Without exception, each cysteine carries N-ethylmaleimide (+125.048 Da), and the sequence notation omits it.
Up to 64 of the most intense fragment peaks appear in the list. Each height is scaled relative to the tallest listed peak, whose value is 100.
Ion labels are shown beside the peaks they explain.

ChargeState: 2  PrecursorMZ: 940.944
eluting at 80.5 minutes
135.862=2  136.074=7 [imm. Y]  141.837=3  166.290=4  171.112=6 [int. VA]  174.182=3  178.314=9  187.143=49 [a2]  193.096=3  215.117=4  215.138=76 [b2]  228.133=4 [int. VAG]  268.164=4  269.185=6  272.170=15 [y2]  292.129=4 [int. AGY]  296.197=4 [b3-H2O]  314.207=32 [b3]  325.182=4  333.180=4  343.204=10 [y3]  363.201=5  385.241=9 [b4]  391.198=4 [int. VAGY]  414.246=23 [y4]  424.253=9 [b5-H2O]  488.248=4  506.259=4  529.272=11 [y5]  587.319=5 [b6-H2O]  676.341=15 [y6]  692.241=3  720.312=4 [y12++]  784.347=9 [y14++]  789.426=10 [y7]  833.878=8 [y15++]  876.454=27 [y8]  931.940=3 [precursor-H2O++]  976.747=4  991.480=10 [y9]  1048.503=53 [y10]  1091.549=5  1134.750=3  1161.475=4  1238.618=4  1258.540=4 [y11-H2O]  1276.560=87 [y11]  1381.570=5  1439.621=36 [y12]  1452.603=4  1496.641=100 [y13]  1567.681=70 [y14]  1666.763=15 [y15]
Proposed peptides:
* TLVAGYCGDSLFDAARP | 99%
Mods: only the fixed ones | Chemical formula: C83H125N21O27S | Share of listed intensity explained: 89% | Backbone bonds with an ion: 14 of 16 | Organism: Rhodotorula toruloides | Precursor neutral mass: 1879.873 Da

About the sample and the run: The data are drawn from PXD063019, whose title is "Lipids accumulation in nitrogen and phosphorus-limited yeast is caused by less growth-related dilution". The study covers Yarrowia lipolytica and Rhodotorula toruloides. Sample conditions: strain: IFO0880; material: cells; method: label-free data-dependent acquisition, Orbitrap Fusion Lumos. Protein cleavage by trypsin. Dissociation method: HCD.